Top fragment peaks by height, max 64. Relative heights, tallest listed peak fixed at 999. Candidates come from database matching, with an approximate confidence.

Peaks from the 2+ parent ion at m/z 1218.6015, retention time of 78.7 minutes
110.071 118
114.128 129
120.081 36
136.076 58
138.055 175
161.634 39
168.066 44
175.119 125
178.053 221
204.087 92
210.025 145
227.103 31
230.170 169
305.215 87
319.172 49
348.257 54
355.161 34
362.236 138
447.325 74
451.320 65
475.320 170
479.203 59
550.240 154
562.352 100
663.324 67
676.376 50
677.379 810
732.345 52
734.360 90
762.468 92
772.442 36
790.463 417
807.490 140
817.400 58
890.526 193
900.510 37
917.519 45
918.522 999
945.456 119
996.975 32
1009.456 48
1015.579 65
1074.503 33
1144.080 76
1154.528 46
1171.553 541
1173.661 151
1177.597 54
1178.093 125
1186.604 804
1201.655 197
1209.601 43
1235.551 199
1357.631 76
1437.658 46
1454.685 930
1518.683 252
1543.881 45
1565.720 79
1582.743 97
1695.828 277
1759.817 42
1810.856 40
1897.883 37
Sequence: (+304.21)-GLSDLQPWPEQM(+15.99)AIAC(+57.02)GSR
ID confidence: 0.99
Modified residues: a TMTpro tag on the N-terminus, oxidation on M12 and carbamidomethylation on C16
Calculated monoisotopic mass: 2435.1898 Da
Intensity explained: 78%
Cleavages seen: 15 of 18
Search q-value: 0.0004
Protein: Dolichyl-phosphate beta-glucosyltransferase (Alg5, Q9DB25)
Location: 179-197
Observed mass: 2435.188 Da
Order taken from the database: P9-E10, Q11-M12, G17-S18
Assignments:
y1+: 175.119
internal-PE: 227.103
cleaved tag: 305.215
y3+: 319.172
internal-PEQ: 355.161
b1+: 362.236
a2+: 447.325
b2+: 475.320
y4+: 479.203
y5+: 550.240
b3+: 562.352
y6+: 663.324
b4+: 677.379
y7+: 734.360
a5+: 762.468
b5+: 790.463
y8-CH4SO+: 817.400
a6+: 890.526
b6-H2O+: 900.510
b6+: 918.522
y9-CH4SO+: 945.456
y9+: 1009.456
b7+: 1015.579
y10-CH4SO+: 1074.503
y11-CH4SO+: 1171.553
a8+: 1173.661
precursor-CH4SO++: 1186.604
b8+: 1201.655
precursor-H2O++: 1209.601
y11+: 1235.551
y12-CH4SO+: 1357.631
y13-CH4SO+: 1454.685
y13+: 1518.683
y14-CH4SO+: 1582.743
y15-CH4SO+: 1695.828
y15+: 1759.817
y16-CH4SO+: 1810.856
y17-CH4SO+: 1897.883

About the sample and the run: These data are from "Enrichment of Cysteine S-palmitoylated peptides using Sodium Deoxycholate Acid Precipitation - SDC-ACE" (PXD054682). The study covers Acyrthosiphon pisum and Mus musculus. Conditions of this sample: material: tissue membrane protein fraction (pooled TMT mix of six tissues); tmt channels: kidney, heart, brain, liver, brown adipose tissue, white adipose tissue (2 replicates each), tissue mixture; extract: SDC-ACE enriched de-palmitoylated peptides; method: TMTpro labelling, high pH RP fractionation, Orbitrap Exploris 480, HCD; fraction: high pH fraction 04. The proteins underwent trypsin digestion. Fragmentation mode: HCD.